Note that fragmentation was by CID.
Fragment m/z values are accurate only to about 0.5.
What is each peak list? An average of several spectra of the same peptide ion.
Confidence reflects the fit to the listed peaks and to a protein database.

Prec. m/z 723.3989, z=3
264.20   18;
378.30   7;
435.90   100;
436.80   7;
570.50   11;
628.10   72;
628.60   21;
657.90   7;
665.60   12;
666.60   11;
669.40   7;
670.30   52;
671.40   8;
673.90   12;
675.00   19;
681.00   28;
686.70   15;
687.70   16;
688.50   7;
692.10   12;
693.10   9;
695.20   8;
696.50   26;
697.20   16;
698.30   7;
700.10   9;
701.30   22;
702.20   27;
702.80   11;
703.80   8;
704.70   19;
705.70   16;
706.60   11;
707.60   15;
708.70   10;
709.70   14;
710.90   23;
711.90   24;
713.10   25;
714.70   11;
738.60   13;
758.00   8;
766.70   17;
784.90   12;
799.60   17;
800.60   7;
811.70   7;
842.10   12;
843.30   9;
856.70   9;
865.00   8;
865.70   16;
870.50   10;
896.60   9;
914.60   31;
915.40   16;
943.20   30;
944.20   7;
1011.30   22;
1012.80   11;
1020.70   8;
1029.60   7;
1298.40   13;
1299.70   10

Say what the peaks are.
1029.60 → y9
707.60 → y13 2+
264.20 → b4 2+
378.30 → b6 2+ +VE
870.50 → b7 +D
435.90 → b7 2+
570.50 → b10 2+ +LGV
628.10 → b11 2+ +D
701.30 → b12 2+ +F
758.00 → b13 2+ +L
865.00 → b15 2+ +TI
943.20 → b17 2+ +VG
675.00 → b18 3+ +H
896.60 → y8-H2O
799.60 → b14-H2O 2+
914.60 → y8 or b16 2+

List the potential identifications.
RRVDVEDLGVDFLTIVGHK
Match confidence: very strong, 99%

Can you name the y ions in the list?
y9 and y13.

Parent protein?
Selenocysteine lyase (Scly, Q68FT9), residues 229 to 247.

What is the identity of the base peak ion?
m/z 435.90 is labelled b7 2+, which refers to the first 7 residues (RRVDVED), charge 2+.